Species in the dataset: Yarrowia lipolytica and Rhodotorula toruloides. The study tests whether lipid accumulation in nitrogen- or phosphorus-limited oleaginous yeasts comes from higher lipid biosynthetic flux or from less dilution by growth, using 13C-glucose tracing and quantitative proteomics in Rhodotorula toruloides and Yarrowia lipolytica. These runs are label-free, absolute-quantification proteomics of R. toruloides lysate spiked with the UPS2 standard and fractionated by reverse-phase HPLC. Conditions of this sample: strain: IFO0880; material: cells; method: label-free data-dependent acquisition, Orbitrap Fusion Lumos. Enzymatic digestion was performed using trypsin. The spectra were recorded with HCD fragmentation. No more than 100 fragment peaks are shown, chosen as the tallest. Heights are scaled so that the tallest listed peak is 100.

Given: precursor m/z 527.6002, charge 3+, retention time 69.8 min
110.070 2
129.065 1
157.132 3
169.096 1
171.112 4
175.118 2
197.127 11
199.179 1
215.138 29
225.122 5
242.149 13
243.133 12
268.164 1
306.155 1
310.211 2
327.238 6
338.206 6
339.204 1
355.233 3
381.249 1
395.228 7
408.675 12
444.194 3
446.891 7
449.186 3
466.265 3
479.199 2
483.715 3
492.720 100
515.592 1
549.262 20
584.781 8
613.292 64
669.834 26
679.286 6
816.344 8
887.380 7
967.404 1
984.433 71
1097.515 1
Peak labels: 492.720 is y7++, 984.433 is y7+, 613.292 is y10++, 215.138 is a2+, 669.834 is y11++, 549.262 is y8++, 242.149 is LGA internal, 408.675 is y5++, 243.133 is b2+, 816.344 is y5+, 584.781 is y9++, 395.228 is b4-H2O+, 446.891 is y11+++, 887.380 is y6+, 338.206 is b3-H2O+, 679.286 is y4+, 225.122 is b2-H2O+, 171.112 is LG internal, 444.194 is y6++, 466.265 is b5-H2O+, 483.715 is y7-H2O++, 355.233 is LLGA internal, 175.118 is y1+, 110.070 is imm H, 169.096 is PA internal, 1097.515 is y8+, 129.065 is GA internal, 339.204 is GAIP internal, 967.404 is y7-NH3+, 306.155 is PAH internal
Proposed sequence: ELLGAIPAHC(nem)FER
ID confidence: secure, 99%
Mods: N-ethylmaleimide on C10 | Chemical formula: C71H109N19O20S | Calculated monoisotopic mass: 1579.7817 Da | Error: -1.8 ppm | Precursor neutral mass: 1579.779 Da | Stretches of unproven order: E1-L2, C10-E12